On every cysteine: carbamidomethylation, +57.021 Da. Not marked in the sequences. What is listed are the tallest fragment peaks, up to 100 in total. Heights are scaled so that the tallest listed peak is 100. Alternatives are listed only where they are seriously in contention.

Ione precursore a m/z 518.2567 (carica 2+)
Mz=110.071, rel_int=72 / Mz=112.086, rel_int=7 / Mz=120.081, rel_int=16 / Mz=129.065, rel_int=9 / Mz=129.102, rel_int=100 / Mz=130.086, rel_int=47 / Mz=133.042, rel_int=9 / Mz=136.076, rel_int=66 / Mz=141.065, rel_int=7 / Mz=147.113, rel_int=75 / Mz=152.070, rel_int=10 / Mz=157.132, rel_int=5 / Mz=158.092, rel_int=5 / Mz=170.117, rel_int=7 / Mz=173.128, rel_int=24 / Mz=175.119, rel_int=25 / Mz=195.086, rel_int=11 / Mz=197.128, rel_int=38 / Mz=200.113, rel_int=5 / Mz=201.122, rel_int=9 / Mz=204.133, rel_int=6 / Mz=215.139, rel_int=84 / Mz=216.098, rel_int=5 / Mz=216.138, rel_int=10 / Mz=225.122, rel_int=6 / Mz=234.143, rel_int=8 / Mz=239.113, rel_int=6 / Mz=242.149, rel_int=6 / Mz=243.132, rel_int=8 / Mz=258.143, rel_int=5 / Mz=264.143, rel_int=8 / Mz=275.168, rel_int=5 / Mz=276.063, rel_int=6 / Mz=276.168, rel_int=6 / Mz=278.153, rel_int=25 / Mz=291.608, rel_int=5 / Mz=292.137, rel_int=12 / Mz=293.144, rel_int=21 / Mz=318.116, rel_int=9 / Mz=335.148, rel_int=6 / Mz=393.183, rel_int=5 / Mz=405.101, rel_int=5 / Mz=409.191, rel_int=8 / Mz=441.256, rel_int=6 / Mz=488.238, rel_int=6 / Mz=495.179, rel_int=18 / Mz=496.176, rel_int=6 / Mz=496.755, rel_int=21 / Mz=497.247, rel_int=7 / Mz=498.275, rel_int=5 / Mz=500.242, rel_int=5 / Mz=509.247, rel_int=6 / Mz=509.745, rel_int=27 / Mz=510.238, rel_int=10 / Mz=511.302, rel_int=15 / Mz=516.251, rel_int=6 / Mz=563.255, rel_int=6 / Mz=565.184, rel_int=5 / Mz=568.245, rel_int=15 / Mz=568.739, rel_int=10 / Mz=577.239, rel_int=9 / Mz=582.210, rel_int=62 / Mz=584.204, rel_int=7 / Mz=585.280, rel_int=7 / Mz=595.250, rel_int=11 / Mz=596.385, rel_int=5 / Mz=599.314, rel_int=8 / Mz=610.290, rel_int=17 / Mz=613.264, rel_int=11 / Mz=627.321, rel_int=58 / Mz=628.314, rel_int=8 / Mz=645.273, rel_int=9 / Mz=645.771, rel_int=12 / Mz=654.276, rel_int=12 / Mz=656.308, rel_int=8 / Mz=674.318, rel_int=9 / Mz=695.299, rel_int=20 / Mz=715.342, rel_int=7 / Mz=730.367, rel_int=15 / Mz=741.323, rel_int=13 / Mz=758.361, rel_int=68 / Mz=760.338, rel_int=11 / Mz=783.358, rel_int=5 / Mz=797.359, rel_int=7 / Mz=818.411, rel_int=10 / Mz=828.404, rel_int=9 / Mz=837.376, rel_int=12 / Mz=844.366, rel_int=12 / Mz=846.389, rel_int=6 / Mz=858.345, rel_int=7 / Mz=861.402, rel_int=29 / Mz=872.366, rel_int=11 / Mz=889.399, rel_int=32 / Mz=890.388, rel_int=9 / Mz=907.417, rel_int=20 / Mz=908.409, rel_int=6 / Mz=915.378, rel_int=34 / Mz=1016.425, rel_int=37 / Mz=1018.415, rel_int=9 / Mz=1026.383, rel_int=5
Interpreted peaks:
147.113,y1
278.153,y2
409.191,y3
595.250,y5
200.113,b1
441.256,b3
498.275,b4
627.321,b5
758.361,b6
889.399,b7
129.102,y1-H2O
130.086,y1-NH3
577.239,y5-H2O
610.290,b5-NH3
741.323,b6-NH3
872.366,b7-NH3
730.367,a6
861.402,a7
509.247,parent-H2O 2+
509.745,parent-NH3 2+
112.086,Imm-R-NH3
Proposed peptide: [+43.0058]-RLQGEMMK
Confidence: strong
Mass error: -1.2 ppm
Bond coverage: 6 of 7
Residues the ladder does not order: L2-Q3

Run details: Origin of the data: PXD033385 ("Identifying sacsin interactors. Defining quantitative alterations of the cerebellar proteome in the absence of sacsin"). The study covers Homo sapiens and Mus musculus. Cleaved with trypsin. Fragmentation by HCD.